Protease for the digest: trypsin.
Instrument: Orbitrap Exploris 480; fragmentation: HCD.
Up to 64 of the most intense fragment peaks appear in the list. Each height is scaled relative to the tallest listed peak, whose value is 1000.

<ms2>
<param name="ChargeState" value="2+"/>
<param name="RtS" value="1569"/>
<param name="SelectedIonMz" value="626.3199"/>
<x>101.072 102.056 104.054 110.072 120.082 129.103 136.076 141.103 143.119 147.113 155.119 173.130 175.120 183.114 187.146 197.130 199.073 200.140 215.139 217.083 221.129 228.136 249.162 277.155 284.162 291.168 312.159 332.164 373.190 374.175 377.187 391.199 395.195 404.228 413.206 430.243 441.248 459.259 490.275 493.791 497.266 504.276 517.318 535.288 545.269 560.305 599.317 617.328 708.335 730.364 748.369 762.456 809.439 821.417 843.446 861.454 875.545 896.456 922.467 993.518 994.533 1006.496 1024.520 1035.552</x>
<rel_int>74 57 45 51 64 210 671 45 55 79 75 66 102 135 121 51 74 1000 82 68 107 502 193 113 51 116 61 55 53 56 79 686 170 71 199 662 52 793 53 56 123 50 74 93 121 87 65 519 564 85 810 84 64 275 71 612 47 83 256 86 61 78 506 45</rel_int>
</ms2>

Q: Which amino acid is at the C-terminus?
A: R = arginine.

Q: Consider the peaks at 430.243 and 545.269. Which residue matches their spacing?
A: Difference 115.026, in line with aspartate (D) (residue mass 115.027).

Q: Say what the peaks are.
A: 102.056 a1+ | 136.076 Imm-Y | 175.120 y1+ | 199.073 b2-H2O+ | 217.083 b2+ | 312.159 b3-H2O+ | 413.206 b4-H2O+ | 430.243 y4+ | 545.269 y5+ | 708.335 y6+ | 821.417 y7+ | 922.467 y8+ | 1035.552 y9+

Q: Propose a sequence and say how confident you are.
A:
1. ESLTIYDPASR 99%

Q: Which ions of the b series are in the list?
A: b2.

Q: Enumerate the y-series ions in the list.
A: y1, y4, y5, y6, y7, y8 and y9.